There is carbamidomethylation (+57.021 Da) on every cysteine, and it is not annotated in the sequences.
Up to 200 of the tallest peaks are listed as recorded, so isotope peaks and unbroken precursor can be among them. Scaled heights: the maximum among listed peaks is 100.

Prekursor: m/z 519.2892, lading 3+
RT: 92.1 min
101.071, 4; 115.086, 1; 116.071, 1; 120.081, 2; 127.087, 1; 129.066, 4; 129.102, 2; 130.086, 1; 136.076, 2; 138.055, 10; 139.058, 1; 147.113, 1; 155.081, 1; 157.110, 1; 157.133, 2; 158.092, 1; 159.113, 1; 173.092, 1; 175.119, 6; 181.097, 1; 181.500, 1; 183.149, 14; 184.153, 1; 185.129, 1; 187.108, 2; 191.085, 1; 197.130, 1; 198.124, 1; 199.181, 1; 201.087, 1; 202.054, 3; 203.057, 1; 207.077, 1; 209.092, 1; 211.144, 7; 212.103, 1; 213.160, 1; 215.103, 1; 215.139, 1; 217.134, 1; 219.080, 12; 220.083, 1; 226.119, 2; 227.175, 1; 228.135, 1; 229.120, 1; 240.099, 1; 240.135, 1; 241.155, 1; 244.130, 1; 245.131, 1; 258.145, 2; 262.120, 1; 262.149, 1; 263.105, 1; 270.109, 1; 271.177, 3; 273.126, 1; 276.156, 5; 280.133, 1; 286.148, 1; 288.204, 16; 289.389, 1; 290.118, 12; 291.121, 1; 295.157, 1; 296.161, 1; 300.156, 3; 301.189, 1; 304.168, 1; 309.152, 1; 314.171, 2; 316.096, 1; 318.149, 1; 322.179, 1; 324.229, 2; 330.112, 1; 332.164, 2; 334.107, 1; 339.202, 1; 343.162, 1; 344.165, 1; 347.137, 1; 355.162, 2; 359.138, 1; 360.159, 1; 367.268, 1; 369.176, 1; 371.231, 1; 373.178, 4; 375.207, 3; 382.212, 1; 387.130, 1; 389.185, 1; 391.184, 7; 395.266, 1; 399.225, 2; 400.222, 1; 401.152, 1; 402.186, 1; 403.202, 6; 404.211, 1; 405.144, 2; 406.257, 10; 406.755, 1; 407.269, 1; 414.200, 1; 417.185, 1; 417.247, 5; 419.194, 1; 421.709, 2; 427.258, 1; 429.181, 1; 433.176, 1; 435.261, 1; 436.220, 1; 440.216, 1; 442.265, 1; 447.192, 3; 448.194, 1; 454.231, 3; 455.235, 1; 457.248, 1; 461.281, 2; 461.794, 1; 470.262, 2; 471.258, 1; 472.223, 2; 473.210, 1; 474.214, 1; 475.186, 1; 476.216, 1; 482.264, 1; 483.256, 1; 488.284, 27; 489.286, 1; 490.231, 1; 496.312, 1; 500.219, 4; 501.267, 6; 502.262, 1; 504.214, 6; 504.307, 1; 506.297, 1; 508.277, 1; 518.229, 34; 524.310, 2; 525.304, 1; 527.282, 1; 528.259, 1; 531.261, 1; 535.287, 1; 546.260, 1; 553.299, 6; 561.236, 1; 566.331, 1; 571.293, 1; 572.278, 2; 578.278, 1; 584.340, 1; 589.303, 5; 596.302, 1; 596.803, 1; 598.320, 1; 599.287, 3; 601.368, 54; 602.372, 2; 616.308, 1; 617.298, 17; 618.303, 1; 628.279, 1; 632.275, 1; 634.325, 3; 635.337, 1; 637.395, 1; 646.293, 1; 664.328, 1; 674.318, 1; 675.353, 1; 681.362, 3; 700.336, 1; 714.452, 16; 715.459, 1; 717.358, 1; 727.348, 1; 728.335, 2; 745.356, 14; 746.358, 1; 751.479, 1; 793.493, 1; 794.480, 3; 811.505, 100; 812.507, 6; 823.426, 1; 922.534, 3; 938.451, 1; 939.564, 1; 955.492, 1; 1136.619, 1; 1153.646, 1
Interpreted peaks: 175.119 y1; 288.204 y2; 417.247 y3; 488.284 y4; 601.368 y5; 301.189 y5^2; 714.452 y6; 811.505 y7; 406.257 y7^2; 939.564 y8; 219.080 b2; 290.118 b3; 403.202 b4; 617.298 b6; 745.356 b7; 955.492 b9; 157.110 y1-H2O; 158.092 y1-NH3; 271.177 y2-NH3; 400.222 y3-NH3; 471.258 y4-NH3; 584.340 y5-NH3; 793.493 y7-H2O; 794.480 y7-NH3; 922.534 y8-NH3; 461.281 y8-H2O^2; 155.081 b2-CH4SO; 226.119 b3-CH4SO; 339.202 b4-CH4SO; 454.231 b5-CH4SO; 500.219 b5-H2O; 553.299 b6-CH4SO; 599.287 b6-H2O; 681.362 b7-CH4SO; 727.348 b7-H2O; 728.335 b7-NH3; 191.085 a2; 262.120 a3; 375.207 a4; 589.303 a6; 717.358 a7; 157.133 int(AL-CO); 173.092 int(AE-CO); 183.149 int(PL-CO); 185.129 int(AL); 187.108 int(DV-CO); 199.181 int(LL-CO); 201.087 int(AE); 211.144 int(PL); 215.103 int(DV); 227.175 int(LL); 228.135 int(VQ); 229.120 int(LD); 296.161 int(LAE-H2O); 300.156 int(ALD); 314.171 int(LAE); 324.229 int(PLL); 332.164 int(M[+15.9949]AL); 343.162 int(DVQ); 395.266 int(PLLA); 399.225 int(ALDV); 427.258 int(LLAE); 440.216 int(DVQP); 447.192 int(M[+15.9949]ALD); 524.310 int(PLLAE); 637.395 int(PLLAEI); 101.071 Q immonium; 184.153 int(PL-CO) iso1; 220.083 b2 iso1; 291.121 b3 iso1; 406.755 y7^2 iso1; 448.194 int(M[+15.9949]ALD) iso1; 455.235 b5-CH4SO iso1; 489.286 y4 iso1; 602.372 y5 iso1; 618.303 b6 iso1; 715.459 y6 iso1; 746.358 b7 iso1; 812.507 y7 iso1
Putative peptide: AM[+15.9949]ALDVQPLLAEIR
Posterior probability: 0.99
Molecular formula: C68H118N18O21S
Monoisotopic mass: 1554.8440 Da
Bonds covered: 11 of 13
Protein: Protein TRIGALACTOSYLDIACYLGLYCEROL 2 (KIW84_020685, A0A9D5B2Y1)
Location: 286-299
Residues whose order the peaks leave open: A1-M2, D5-V6

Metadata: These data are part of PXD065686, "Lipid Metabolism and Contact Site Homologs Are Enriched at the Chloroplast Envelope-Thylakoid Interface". Sample species: Lathyrus oleraceus. Recorded for this sample: material: chloroplast membrane fraction; extract: sucrose gradient membrane fraction, in-gel tryptic digest. The peptides come from proteins digested with trypsin. Which instrument? Orbitrap Eclipse.